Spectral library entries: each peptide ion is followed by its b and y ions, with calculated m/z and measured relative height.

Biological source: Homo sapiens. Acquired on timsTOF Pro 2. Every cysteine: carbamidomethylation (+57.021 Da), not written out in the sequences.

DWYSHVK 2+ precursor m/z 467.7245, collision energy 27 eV
(246.181 16) [y2]; (302.114 7) [b2]; (383.240 24) [y3]; (465.177 15) [b3]; (470.272 41) [y4]; (552.209 17) [b4]; (633.336 100) [y5]; (689.268 3) [b5]
(788.336 16) [b6]; (819.415 17) [y6]

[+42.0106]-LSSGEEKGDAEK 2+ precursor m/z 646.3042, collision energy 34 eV
(243.134 94) [b2]; (276.155 83) [y2]; (347.193 31) [y3]; (462.219 71) [y4]; (516.230 100) [b5]; (647.336 82) [y6]; (773.368 20) [b7]; (1049.475 23) [y10]
(1145.496 71) [b11]

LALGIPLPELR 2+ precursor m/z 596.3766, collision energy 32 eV
(288.203 12) [y2]; (298.213 13) [b3]; (355.234 13) [b4]; (417.246 4) [y3]; (468.318 8) [b5]; (514.298 12) [y4]; (565.371 9) [b6]; (627.382 8) [y5]
(724.435 100) [y6]; (837.519 8) [y7]; (894.541 11) [y8]; (1007.625 2) [y9]; (1078.662 4) [y10]